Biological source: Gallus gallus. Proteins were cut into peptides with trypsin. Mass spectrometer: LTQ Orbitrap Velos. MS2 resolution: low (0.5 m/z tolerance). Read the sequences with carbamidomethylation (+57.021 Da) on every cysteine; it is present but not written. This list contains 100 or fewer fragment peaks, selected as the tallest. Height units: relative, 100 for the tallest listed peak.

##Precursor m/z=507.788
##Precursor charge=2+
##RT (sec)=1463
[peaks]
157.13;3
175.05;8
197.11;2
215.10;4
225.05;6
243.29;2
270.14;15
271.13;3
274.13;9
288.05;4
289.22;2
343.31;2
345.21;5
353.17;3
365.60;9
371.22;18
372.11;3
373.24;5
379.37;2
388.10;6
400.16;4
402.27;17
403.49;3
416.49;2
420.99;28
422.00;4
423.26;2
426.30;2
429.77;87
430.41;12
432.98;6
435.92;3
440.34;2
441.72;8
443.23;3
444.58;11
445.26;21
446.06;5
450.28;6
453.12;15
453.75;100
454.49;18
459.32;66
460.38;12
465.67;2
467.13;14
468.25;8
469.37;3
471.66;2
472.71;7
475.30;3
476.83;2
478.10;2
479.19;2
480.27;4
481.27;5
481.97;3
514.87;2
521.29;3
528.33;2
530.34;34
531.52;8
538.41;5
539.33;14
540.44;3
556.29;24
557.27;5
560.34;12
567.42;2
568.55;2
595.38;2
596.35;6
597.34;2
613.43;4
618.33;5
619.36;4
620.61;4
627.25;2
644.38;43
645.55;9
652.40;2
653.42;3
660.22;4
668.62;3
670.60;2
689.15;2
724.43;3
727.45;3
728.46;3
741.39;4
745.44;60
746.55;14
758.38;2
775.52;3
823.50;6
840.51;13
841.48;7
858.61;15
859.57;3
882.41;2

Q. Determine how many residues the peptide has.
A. Length: 11 residues.

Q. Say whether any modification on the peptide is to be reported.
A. Negative.

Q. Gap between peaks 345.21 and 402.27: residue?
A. The spacing comes out at 57.06. That corresponds to glycine (G), residue mass 57.02.

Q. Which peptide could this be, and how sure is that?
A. GVITNAGGAVR 99%

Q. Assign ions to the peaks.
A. y1+ at 175.05; b3+ at 270.14; y2+ at 274.13; y3+ at 345.21; b4-H2O+ at 353.17; b4+ at 371.22; b4+ M+1 at 372.11; y4+ at 402.27; y9++ at 429.77; y5+ at 459.32; y5+ M+1 at 460.38; y6+ at 530.34; y6+ M+1 at 531.52; b6-H2O+ at 538.41; b6-NH3+ at 539.33; b6-NH3+ M+1 at 540.44; b6+ at 556.29; b6+ M+1 at 557.27; b7-H2O+ at 595.38; b7-NH3+ at 596.35; b7-NH3+ M+1 at 597.34; b7+ at 613.43; y7+ at 644.38; y7+ M+1 at 645.55; b8-H2O+ at 652.40; b8-NH3+ at 653.42; b9-NH3+ at 724.43; y8-H2O+ at 727.45; b9+ at 741.39; y8+ at 745.44; y8+ M+1 at 746.55; b10-NH3+ at 823.50; b10+ at 840.51; y9+ at 858.61; y9+ M+1 at 859.57

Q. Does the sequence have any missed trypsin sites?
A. Zero.

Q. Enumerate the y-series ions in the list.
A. y1, y2, y3, y4, y5, y6, y7, y8 and y9.

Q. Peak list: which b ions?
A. b3, b4, b6, b7, b9 and b10.

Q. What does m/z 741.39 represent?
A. m/z: 741.39 | Ion: b9+ | Description: the first 9 residues (GVITNAGGA), charge 1+